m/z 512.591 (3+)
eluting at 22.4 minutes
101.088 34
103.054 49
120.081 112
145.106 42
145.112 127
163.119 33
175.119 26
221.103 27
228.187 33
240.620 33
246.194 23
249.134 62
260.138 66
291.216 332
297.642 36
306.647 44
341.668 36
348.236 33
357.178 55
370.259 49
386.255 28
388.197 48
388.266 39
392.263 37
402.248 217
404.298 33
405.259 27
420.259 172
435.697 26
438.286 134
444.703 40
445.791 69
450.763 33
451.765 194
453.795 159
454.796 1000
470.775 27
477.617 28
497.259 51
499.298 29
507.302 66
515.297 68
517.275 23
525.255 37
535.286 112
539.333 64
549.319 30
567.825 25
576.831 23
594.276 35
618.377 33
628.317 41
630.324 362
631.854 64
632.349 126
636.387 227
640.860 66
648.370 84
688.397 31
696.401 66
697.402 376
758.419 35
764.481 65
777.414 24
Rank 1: [iTRAQ4plex]-DQHSFELDEK[iTRAQ4plex]
Estimated confidence: 0.99
PTMs: an iTRAQ 4-plex tag on the N-terminus and an iTRAQ 4-plex tag on K10
Explained intensity: 25%
Backbone bonds with an ion: 9 of 9
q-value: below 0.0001
From protein: Atlastin-3 (ATL3, Q6DD88)
Taxon: Homo sapiens
Stretches of unproven order: none
Identified fragments:
  291.216 y1+
  420.259 y2+
  535.286 y3+
  648.370 y4+
  777.414 y5+
  260.138 b1+
  388.197 b2+
  525.255 b3+
  306.647 b4++
  444.703 b6++
  402.248 y2-H2O+
  517.275 y3-H2O+
  594.276 b4-H2O+
  297.642 b4-H2O++
  435.697 b6-H2O++
  497.259 a3+
  120.081 Imm-F

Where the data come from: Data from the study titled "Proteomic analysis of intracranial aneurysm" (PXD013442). Derived from Homo sapiens. The sample: material: brain vessel tissue; groups in itraq mix: control and three intracranial aneurysm subgroups (pooled). Enzymatic digestion was performed using trypsin. Fragment spectra were generated by HCD and measured on LTQ Orbitrap.